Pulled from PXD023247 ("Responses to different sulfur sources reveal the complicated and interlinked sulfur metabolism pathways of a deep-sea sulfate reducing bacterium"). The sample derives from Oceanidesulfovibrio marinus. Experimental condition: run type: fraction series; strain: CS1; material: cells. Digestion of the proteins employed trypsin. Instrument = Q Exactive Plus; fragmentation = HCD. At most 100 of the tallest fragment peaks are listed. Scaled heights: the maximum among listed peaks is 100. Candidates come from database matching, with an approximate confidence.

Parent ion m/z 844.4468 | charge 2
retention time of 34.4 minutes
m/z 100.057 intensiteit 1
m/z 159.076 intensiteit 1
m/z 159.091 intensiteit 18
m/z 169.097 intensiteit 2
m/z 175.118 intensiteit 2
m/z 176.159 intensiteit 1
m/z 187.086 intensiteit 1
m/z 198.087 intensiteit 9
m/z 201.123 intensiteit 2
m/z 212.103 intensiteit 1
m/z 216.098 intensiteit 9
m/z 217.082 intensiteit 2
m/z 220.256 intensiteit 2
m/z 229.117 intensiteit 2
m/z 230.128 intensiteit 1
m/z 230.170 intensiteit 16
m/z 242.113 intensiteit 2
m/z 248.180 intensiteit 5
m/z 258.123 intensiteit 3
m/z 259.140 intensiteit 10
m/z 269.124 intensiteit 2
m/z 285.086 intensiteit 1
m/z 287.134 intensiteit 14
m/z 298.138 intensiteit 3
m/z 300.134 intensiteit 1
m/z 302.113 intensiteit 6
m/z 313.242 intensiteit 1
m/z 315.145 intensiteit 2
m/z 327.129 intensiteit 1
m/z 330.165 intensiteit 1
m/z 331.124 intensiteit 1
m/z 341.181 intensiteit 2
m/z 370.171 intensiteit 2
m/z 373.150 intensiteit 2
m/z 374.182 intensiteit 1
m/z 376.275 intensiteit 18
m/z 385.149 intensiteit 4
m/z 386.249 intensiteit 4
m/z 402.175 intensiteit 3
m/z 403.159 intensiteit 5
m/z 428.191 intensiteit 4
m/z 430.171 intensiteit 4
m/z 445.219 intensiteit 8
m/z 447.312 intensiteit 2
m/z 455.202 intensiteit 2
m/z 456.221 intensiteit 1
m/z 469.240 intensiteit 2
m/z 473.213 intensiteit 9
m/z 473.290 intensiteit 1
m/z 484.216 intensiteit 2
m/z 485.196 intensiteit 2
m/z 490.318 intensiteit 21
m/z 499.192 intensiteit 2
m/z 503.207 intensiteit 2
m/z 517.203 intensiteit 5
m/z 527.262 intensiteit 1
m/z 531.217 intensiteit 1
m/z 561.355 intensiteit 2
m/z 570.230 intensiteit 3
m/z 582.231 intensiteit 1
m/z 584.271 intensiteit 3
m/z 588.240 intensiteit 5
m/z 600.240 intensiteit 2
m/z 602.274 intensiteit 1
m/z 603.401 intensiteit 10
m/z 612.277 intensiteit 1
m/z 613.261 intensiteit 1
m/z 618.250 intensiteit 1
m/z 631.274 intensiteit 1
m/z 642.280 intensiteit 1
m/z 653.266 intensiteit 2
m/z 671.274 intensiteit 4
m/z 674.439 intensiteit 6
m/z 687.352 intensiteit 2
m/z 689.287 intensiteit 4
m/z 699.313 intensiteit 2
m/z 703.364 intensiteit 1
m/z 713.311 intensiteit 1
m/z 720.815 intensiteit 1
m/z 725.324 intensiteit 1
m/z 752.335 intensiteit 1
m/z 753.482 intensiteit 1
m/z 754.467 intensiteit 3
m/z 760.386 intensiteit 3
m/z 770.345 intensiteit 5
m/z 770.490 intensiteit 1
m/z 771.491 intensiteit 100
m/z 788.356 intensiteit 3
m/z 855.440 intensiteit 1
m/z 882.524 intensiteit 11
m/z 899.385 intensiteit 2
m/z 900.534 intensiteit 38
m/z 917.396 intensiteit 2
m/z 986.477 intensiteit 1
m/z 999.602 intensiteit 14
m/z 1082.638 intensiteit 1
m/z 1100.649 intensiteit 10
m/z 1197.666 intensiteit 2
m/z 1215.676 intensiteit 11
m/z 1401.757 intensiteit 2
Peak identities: 376.275 y1 +K(tmt) | 490.318 y2 +N | 603.401 y3 +L | 674.439 y4 +A | 771.491 y5 +P | 900.534 y6 +E | 999.602 y7 +V | 1100.649 y8 +T | 1215.676 y9 +D | 1401.757 y10 +W | 159.076 b2 +AS | 216.098 b3 +G | 287.134 b4 +A | 473.213 b5 +W | 588.240 b6 +D | 689.287 b7 +T | 788.356 b8 +V | 917.396 b9 +E | 473.290 y2-NH3 | 754.467 y5-NH3 | 882.524 y6-H2O | 1082.638 y8-H2O | 1197.666 y9-H2O | 198.087 b3-H2O | 269.124 b4-H2O | 455.202 b5-H2O | 570.230 b6-H2O | 671.274 b7-H2O | 770.345 b8-H2O | 899.385 b9-H2O | 259.140 a4 | 445.219 a5 | 169.097 internal-PA | 201.123 internal-TV | 217.082 internal-DT | 229.117 internal-VE | 230.128 internal-AW-CO | 258.123 internal-AW | 298.138 internal-EPA | 302.113 internal-WD | 315.145 internal-GAW | 330.165 internal-TVE | 373.150 internal-AWD | 385.149 internal-WDT-H2O | 402.175 internal-SGAW | 403.159 internal-WDT | 430.171 internal-GAWD | 159.091 immonium W | 230.170 intact tag
Putative peptide: ASGAWDTVEPALNK(tmt) 0.99
Modifications: a TMT 6/10/11-plex tag on K14 | Formula: C72[13C]4H119N18[15N]O24 | Precursor mass error: +0.6 ppm | Explained intensity: 82% | Bond coverage: 12 of 13 | Observed mass: 1686.879 Da | Order not fixed by the main ion series: A1-S2